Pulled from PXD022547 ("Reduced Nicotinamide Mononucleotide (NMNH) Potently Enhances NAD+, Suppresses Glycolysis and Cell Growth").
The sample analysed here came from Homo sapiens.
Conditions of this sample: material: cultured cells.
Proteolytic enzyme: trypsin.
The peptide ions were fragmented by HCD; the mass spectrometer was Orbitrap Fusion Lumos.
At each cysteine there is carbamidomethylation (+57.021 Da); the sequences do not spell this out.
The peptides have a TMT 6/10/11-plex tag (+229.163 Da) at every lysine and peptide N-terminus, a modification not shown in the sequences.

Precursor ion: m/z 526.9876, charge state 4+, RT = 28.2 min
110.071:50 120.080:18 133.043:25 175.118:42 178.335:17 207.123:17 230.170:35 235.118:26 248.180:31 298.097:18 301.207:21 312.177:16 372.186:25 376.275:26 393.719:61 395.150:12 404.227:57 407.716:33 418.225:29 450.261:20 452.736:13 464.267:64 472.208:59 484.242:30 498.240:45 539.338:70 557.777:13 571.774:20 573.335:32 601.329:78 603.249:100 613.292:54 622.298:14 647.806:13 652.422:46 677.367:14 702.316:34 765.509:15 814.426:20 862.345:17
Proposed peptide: AYHPHCFTCVMCHR
ID confidence: 99%
Modifications: only the fixed ones; Calculated monoisotopic mass: 2103.9215 Da; Precursor error: -0.1 ppm; Precursor neutral mass: 2103.921 Da
Peaks accounted for: 175.118 y1 | 312.177 y2 | 472.208 y3 | 603.249 y4 | 702.316 y5 | 862.345 y6 | 301.207 b1 | 464.267 b2 | 601.329 b3 | 418.225 b5++ | 498.240 b6++ | 571.774 b7++ | 622.298 b8++ | 613.292 b8-H2O++ | 573.335 a3 | 207.123 HP-CO internal | 235.118 HP internal | 298.097 HC internal | 395.150 PHC internal | 110.071 Imm-H | 120.080 Imm-F | 133.043 Imm-C(cam) | 230.170 tag ion
Probably co-isolated: STTTGHLIYK, charge 3, m/z 526.98; its peaks: 376.275 y1 | 539.338 y2 | 652.422 y3 | 677.367 b5 | 765.509 y4 | 814.426 b6